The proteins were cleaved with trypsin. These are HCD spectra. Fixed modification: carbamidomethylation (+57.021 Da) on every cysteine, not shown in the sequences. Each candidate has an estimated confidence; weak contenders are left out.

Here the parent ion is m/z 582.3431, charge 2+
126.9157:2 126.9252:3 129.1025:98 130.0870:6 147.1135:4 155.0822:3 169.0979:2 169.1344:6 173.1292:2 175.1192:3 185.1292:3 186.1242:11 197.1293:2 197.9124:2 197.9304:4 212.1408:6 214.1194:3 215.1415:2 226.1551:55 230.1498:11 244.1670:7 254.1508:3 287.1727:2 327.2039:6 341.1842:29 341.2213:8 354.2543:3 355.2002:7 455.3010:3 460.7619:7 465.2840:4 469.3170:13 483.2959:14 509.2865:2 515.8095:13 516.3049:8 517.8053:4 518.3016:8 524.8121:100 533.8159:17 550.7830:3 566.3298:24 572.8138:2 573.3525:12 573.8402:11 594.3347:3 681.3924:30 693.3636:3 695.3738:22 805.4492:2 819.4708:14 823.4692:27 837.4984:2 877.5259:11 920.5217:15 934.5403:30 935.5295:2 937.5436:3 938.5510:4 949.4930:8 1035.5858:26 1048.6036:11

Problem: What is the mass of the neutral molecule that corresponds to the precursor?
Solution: Neutral mass: 1162.672 Da; formula: (m/z − 1.00728) × 2.

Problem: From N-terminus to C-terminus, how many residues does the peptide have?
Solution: 11 amino acid residues.

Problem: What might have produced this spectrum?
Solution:
1. KTGPVPDKPKP 99%

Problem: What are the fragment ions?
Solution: 155.0822 (internal GP); 169.1344 (internal PV-CO); 197.1293 (internal PV); 212.1408 (b2-H2O); 226.1551 (y2-H2O); 230.1498 (b2); 244.1670 (y2); 254.1508 (internal GPV); 287.1727 (b3); 341.1842 (internal PDK); 341.2213 (y3); 355.2002 (internal TGPV); 455.3010 (a5); 460.7619 (b9(2+)); 465.2840 (b5-H2O); 469.3170 (y4); 483.2959 (b5); 509.2865 (y10-H2O(2+)); 515.8095 (b10-H2O(2+)); 516.3049 (b10-NH3(2+)); 518.3016 (y10(2+)); 524.8121 (b10(2+)); 566.3298 (y5-H2O); 573.8402 (prec-NH3(2+)); 681.3924 (y6); 695.3738 (b7); 805.4492 (b8-H2O); 823.4692 (b8); 877.5259 (y8); 920.5217 (b9); 934.5403 (y9); 1035.5858 (y10); 1048.6036 (b10)

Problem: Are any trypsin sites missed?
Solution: 1 left uncut: after K1.

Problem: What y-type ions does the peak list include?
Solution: y2, y3, y4, y6, y8, y9 and y10.